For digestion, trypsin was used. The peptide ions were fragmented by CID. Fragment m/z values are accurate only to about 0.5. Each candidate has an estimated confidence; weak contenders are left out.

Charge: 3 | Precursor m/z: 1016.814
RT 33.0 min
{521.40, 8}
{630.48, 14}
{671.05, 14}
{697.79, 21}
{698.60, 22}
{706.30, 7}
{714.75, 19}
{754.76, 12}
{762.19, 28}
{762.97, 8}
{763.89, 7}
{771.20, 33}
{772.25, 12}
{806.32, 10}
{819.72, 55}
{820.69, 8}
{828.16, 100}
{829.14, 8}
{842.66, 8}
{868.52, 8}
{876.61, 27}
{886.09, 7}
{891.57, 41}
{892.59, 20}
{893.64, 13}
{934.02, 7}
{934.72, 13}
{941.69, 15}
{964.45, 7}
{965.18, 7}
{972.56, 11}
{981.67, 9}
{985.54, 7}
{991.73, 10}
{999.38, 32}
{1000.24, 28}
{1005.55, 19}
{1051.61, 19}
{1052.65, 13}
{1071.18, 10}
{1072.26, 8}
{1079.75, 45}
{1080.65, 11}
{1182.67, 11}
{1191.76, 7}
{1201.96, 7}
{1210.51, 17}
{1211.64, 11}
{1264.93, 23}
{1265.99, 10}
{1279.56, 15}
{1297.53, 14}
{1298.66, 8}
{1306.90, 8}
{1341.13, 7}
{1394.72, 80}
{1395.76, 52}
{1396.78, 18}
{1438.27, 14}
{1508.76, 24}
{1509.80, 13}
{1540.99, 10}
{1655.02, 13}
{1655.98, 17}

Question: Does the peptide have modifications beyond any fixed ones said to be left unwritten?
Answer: Yes, carbamidomethylation on C18 and carbamidomethylation on C20.

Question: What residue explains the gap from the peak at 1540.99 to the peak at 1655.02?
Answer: Gap of 114.03 observed, consistent with residue mass 114.04 for asparagine (N).

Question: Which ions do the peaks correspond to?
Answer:
mz,ion
521.40,y4
891.57,y7 +PC[Carbamidomethyl]L
1051.61,y8 +C[Carbamidomethyl]
1182.67,y9 +M
1297.53,y10 +D
1394.72,y11 +P
1508.76,y12 +N
1210.51,y20(2+)
941.69,y23(3+) +HEH
630.48,b5
842.66,b7 +PD
671.05,b11(2+)
714.75,b12(2+) +S
1540.99,b13 +L
771.20,b13(2+)
1655.02,b14 +N
828.16,b14(2+)
876.61,b15(2+) +P
934.02,b16(2+) +D
999.38,b17(2+) +M
1079.75,b18(2+) +C[Carbamidomethyl]
1264.93,b21(2+) +PC[Carbamidomethyl]L
1279.56,y10-H2O
762.19,b13-H2O(2+)
892.59,y7+i
1052.65,y8+i
1298.66,y10+i
1395.76,y11+i
1509.80,y12+i

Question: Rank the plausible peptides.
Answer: IIHEHPDKQIESLNPDMC[Carbamidomethyl]PC[Carbamidomethyl]LTMNR
ID confidence: 99%

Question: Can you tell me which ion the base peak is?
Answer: At m/z 828.16 the ion is b14(2+), which denotes the first 14 residues (IIHEHPDKQIESLN), charge 2+.

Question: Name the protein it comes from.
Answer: Quinolinate synthase (nadA, Q9KWZ1), residues 301 to 325.

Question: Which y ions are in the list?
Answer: y4, y7, y8, y9, y10, y11, y12, y20 and y23.